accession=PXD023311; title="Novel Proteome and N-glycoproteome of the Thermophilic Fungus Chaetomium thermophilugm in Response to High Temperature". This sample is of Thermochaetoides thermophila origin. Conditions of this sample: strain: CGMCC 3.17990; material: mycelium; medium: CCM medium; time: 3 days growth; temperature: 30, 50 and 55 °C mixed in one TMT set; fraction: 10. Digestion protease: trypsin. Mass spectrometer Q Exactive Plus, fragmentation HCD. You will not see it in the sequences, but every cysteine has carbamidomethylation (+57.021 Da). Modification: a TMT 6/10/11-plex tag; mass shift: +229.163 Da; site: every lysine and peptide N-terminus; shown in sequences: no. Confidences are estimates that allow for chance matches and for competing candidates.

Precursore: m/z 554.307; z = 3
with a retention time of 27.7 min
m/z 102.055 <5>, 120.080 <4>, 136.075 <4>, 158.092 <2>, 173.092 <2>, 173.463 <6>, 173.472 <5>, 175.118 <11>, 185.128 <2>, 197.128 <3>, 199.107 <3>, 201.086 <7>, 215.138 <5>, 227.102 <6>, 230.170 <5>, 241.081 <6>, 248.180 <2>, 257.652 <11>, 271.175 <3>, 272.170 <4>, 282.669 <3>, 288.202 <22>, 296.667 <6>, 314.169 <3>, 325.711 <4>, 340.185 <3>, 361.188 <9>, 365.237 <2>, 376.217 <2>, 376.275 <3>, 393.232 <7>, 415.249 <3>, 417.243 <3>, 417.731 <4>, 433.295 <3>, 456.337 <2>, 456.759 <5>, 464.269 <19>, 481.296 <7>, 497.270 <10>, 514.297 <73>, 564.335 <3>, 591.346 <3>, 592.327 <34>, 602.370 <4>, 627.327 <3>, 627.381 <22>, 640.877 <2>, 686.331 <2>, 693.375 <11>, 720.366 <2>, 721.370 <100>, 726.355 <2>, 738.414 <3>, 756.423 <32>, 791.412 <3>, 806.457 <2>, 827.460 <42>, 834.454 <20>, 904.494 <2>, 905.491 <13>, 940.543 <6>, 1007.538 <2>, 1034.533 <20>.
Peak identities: immonium E at 102.055, immonium Y at 136.075, y1-NH3 at 158.092, AE-CO internal at 173.092, y1 at 175.118, LA internal at 185.128, PE-CO internal at 199.107, AE internal at 201.086, PE internal at 227.102, intact tag at 230.170, y4++ at 257.652, y2-NH3 at 271.175, y2 at 288.202, ELA internal at 314.169, EIP internal at 340.185, a1 at 365.237, b1 at 393.232, y3 at 417.243, b2 at 464.269, y4-NH3 at 497.270, y4 at 514.297, a3 at 564.335, b3 at 592.327, y5 at 627.381, a4 at 693.375, b4 at 721.370, y6-H2O at 738.414, y6 at 756.423, a5 at 806.457, y7 at 827.460, b5 at 834.454, b6 at 905.491, y8 at 940.543, b7 at 1034.533
Proposed peptide: YAQELAEIPEIR, near certain, 99%
Modifications: only the fixed ones
Molecular formula: C72[13C]4H122N17[15N]O23
Explained intensity: 82%
Cleavages seen: 11 of 11
Species: Chaetomium thermophilum
Observed mass: 1659.899 Da